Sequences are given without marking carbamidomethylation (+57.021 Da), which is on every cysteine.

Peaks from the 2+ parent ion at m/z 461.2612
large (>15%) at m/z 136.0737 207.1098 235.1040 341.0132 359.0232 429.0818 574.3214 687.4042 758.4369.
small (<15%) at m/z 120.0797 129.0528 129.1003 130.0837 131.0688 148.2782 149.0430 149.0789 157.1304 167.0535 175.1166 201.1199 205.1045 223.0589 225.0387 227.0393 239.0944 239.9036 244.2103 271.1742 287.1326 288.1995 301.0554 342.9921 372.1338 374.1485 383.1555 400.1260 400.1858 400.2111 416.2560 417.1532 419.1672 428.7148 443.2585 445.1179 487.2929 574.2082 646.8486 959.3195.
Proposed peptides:
1. YAISAQIR, probability 99%
Mods: none
Formula: C41H68N12O12
Theoretical neutral mass: 920.5080 Da
Precursor error: -0.1 ppm
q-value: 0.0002
Protein match: NADH dehydrogenase [ubiquinone] 1 alpha subcomplex subunit 6 (At3g12260, Q9LHI0)
Location: 57-64
Protein's organism: Arabidopsis thaliana
Measured neutral mass: 920.508 Da
Order not fixed by the main ion series: none
Fragment ions: 175.1166 -> y1, 288.1995 -> y2, 416.2560 -> y3, 487.2929 -> y4, 574.3214 -> y5, 687.4042 -> y6, 758.4369 -> y7, 235.1040 -> b2, 271.1742 -> y2-NH3, 207.1098 -> a2, 201.1199 -> internal-IS, 287.1326 -> internal-SAQ, 400.2111 -> internal-ISAQ, 136.0737 -> immonium Y

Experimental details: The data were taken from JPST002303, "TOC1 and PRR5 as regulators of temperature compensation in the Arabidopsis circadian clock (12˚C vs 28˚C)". This sample is of Arabidopsis thaliana origin. The peptides come from proteins digested with trypsin. Instrument: Orbitrap Exploris 480 (fragmentation by HCD).